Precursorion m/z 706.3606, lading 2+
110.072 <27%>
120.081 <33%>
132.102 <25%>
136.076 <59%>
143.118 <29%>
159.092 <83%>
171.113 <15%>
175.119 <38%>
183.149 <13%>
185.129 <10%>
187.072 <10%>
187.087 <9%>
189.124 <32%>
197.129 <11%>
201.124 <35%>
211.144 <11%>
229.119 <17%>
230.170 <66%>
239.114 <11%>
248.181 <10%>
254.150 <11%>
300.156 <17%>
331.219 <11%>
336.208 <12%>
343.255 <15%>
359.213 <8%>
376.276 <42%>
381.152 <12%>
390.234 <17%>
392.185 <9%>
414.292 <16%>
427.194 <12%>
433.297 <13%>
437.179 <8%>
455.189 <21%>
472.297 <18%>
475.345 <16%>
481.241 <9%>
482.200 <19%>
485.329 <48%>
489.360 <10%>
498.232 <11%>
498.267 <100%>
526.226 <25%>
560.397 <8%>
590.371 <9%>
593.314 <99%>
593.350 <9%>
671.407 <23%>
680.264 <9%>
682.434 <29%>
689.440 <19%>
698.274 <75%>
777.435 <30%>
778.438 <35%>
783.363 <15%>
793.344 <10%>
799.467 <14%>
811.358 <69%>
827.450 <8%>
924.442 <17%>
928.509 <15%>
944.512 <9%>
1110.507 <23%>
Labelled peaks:
m/z 132.102: y1 +L
m/z 189.124: y2 +G
m/z 455.189: b4
m/z 526.226: b5 +A
m/z 698.274: b7 +GD
m/z 811.358: b8 +I
m/z 924.442: b9 +L
m/z 1110.507: b11 +AD
m/z 171.113: y2-H2O
m/z 437.179: b4-H2O
m/z 680.264: b7-H2O
m/z 793.344: b8-H2O
m/z 427.194: a4
m/z 498.232: a5
m/z 783.363: a8
m/z 300.156: int(LAD)
m/z 381.152: int(HAGD)
m/z 110.072: immonium H
Proposed peptide: TDTHAGDILADLGL
Assignment confidence: probable, 90%
Modifications: none
Chemical formula: C60H98N16O23
Bonds covered: 8 of 13
Protein: thioredoxin-dependent peroxiredoxin (Synpcc7942_2180, Q31L59)
Location: 132-145
Observed mass: 1410.707 Da
Residues the ladder does not order: T1-H4, G6-D7, A10-D11

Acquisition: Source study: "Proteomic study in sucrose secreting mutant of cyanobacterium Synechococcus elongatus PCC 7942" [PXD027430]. The sample is from Synechococcus elongatus PCC 7942 = FACHB-805. Sample details: strain: PCC 7942. Proteolysis was carried out with trypsin. MS instrument: Q Exactive HF.